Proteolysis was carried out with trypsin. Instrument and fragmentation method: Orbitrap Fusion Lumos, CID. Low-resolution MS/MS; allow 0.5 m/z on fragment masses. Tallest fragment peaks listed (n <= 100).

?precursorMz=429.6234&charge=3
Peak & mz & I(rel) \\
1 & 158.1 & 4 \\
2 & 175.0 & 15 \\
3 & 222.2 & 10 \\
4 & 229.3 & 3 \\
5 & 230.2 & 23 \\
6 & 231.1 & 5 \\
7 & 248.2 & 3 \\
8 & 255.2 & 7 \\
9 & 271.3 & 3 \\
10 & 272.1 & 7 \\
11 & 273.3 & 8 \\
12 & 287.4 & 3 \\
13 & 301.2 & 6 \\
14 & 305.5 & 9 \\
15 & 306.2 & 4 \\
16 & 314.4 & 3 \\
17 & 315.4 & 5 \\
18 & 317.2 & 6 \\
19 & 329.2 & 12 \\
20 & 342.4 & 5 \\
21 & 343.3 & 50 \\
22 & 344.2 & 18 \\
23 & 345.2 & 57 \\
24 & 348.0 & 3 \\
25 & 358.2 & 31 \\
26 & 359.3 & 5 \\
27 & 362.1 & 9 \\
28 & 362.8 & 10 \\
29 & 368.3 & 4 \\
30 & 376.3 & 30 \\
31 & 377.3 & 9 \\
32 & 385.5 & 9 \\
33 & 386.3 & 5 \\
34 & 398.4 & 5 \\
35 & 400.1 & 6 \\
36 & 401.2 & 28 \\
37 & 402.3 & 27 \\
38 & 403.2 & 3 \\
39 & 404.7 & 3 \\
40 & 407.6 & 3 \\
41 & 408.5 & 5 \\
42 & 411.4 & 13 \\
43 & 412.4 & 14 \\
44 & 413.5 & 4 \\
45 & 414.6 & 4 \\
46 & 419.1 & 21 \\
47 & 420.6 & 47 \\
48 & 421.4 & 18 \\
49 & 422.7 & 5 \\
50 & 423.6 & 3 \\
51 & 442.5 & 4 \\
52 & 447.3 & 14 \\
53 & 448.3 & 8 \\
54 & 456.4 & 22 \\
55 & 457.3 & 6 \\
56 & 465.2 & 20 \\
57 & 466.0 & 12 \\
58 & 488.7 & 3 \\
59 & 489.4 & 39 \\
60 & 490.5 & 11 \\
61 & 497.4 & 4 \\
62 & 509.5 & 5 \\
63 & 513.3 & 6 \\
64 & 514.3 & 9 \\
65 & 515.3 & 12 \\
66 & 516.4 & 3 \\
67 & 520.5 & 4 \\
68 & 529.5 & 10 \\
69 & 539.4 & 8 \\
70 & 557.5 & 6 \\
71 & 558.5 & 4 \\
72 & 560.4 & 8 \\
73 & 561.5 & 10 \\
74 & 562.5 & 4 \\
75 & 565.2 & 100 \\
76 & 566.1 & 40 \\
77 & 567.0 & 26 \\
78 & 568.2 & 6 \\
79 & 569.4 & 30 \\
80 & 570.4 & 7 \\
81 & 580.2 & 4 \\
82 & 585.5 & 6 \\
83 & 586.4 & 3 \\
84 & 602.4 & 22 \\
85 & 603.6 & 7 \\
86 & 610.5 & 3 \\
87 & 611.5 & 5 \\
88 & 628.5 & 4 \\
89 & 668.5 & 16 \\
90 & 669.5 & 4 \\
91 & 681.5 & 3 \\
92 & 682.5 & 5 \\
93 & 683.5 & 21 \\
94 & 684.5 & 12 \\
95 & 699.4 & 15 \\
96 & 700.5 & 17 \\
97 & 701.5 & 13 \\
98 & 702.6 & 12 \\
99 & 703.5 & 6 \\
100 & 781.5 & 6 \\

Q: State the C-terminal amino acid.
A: K, lysine.

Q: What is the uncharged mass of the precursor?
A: Evaluating 3 × (m/z − 1.00728) gives 1285.848 Da.

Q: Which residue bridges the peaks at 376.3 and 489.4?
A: It works out to 113.1, which fits leucine or isoleucine (L/I) (residue mass 113.1).

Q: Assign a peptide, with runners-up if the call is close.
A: (+229.16)-GRLEILK(+229.16) (confidence 85%) / (+229.16)-EAVRILK(+229.16) (confidence 10%)

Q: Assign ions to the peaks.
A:
m/z 222.2: b2^2
m/z 343.3: b4^2
m/z 358.2: y1-H2O
m/z 376.3: y1
m/z 377.3: y1 isotope
m/z 456.4: b6^2
m/z 489.4: y2
m/z 490.5: y2 isotope
m/z 602.4: y3
m/z 603.6: y3 isotope